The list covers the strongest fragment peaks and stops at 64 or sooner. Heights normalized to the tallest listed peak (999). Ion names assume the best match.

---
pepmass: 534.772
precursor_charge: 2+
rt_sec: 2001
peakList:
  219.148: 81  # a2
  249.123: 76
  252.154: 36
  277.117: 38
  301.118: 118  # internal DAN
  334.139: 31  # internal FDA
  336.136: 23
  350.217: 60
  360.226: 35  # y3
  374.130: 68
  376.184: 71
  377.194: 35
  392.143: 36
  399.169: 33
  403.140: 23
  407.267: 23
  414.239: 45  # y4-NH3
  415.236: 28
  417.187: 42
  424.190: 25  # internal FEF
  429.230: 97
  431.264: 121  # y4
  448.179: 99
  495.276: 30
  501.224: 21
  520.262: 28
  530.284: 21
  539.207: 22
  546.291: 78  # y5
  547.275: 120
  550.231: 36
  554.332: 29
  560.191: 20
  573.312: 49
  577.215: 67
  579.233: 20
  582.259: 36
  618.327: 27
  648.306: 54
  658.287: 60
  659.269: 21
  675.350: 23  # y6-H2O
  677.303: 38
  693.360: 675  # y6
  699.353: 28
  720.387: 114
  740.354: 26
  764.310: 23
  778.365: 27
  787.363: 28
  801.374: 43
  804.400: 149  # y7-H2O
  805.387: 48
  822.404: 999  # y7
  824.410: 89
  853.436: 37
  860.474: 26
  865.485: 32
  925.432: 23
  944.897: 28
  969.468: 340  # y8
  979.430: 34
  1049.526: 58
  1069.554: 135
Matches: {"VFEFDANVK": "very high, 99%"}
Mods: none | Intensity explained: 54% | Backbone bonds with an ion: 6 of 8 | From protein: S1 motif domain-containing protein (SAMN05444388_101924, A0A1M5HMM2) | Protein positions: 621-629 | Species: Flavobacterium johnsoniae | Order not fixed by the main ion series: N7-K9

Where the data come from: The sample is from Flavobacterium johnsoniae. Digestion protease: trypsin. Spectrometer: timsTOF Pro.